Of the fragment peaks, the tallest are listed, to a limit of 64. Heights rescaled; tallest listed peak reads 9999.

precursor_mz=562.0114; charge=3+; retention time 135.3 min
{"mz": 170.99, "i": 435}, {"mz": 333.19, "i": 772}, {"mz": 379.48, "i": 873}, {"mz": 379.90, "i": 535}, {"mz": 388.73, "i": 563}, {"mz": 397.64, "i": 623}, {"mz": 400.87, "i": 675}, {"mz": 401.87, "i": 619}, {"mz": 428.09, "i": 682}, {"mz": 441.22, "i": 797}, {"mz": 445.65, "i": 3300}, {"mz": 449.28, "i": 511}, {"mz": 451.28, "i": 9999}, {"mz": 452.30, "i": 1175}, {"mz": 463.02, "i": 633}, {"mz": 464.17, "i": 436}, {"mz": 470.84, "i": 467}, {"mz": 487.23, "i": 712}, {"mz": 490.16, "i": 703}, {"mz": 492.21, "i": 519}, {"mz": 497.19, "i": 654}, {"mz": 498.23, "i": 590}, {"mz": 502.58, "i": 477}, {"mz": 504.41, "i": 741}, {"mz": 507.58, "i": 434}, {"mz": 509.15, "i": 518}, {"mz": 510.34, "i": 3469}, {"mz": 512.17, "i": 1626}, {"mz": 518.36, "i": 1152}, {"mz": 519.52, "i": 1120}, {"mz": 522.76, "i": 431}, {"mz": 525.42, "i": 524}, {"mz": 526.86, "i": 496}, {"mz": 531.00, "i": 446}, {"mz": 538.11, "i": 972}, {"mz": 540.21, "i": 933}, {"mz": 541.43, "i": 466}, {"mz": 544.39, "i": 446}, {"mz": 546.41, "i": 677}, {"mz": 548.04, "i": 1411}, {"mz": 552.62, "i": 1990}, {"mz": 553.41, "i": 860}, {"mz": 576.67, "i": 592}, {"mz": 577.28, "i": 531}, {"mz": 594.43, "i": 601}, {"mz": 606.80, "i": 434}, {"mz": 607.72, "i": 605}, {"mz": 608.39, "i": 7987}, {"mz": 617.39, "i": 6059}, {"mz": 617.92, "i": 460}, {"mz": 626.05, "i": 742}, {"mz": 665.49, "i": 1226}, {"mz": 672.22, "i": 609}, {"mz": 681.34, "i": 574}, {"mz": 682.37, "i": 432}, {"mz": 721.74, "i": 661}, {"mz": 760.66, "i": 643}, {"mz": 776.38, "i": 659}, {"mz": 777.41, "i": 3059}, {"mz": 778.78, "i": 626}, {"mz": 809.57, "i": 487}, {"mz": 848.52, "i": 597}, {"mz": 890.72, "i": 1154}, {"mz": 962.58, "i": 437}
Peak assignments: 451.28 -> y1 +K[TMTpro]; 665.49 -> y3 +TL; 577.28 -> y7++; 777.41 -> b4; 890.72 -> b5 +I; 445.65 -> b5++; 510.34 -> b6++ +E; 617.39 -> b8++ +TL; 546.41 -> y2-H2O; 608.39 -> b8-H2O++; 452.30 -> y1 M+1
Candidates, best first:
* [TMTpro]-LLDMIETLK[TMTpro], near certain, 99%
Mods: a TMTpro tag on the N-terminus and a TMTpro tag on K9; Calculated monoisotopic mass: 1683.0138 Da; Precursor mass error: -0.8 ppm; Explained intensity: 52%; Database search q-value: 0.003; Protein: Phosphatidylcholine:ceramide cholinephosphotransferase 1 (Sgms1, Q8VCQ6); Location: 66-74

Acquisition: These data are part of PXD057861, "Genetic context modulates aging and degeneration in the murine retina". The specimen is from Mus musculus. The sample: material: retina; mixed conditions: nine mouse strains at 4, 12 and 18 months, both sexes, plus pooled carrier channel. Enzyme used for proteolysis: trypsin. How were the spectra acquired? On Orbitrap Eclipse, using CID. Fragments were measured at unit resolution, so match them within 0.5 m/z.